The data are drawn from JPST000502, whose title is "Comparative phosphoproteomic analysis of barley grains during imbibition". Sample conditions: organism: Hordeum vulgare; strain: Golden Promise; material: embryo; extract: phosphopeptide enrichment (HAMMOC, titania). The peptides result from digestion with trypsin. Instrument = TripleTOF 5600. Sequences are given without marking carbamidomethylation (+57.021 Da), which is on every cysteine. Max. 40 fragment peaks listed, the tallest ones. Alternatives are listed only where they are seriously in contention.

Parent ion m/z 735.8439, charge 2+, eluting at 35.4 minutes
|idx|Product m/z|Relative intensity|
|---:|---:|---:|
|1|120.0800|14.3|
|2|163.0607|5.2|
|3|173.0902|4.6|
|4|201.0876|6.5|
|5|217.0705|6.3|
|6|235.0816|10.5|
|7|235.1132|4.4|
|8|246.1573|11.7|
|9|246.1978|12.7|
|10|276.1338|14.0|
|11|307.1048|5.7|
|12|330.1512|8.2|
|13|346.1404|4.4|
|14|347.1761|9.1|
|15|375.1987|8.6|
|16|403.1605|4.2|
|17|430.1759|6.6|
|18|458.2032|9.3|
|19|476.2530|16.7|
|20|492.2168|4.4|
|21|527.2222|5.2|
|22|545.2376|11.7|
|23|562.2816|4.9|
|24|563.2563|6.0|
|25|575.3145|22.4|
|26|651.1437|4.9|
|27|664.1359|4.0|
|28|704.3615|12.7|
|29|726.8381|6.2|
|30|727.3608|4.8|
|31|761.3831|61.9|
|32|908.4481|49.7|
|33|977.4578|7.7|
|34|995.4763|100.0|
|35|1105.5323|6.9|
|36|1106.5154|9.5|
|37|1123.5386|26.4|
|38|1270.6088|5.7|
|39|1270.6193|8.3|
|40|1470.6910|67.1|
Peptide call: EAFQSFGEVTEAR
ID confidence: secure, 99%
Chemical formula: C64H95N17O23; Calculated mass: 1469.6787 Da; Error: -3.7 ppm; Bond coverage: 10 of 12; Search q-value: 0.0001; Measured neutral mass: 1469.673 Da; Residues the ladder does not order: E1-A2, A12-R13
Explained peaks: 120.0800 immonium F; 173.0902 a2; 201.0876 b2; 246.1573 y2; 276.1338 FQ internal; 330.1512 b3-H2O; 375.1987 y3; 458.2032 b4-H2O; 476.2530 y4; 545.2376 b5-H2O; 562.2816 y10(2+); 563.2563 b5; 575.3145 y5; 704.3615 y6; 726.8381 precursor-H2O(2+); 761.3831 y7; 908.4481 y8; 977.4578 y9-H2O; 995.4763 y9; 1105.5323 y10-H2O; 1106.5154 y10-NH3; 1123.5386 y10; 1270.6088 y11; 1470.6910 precursor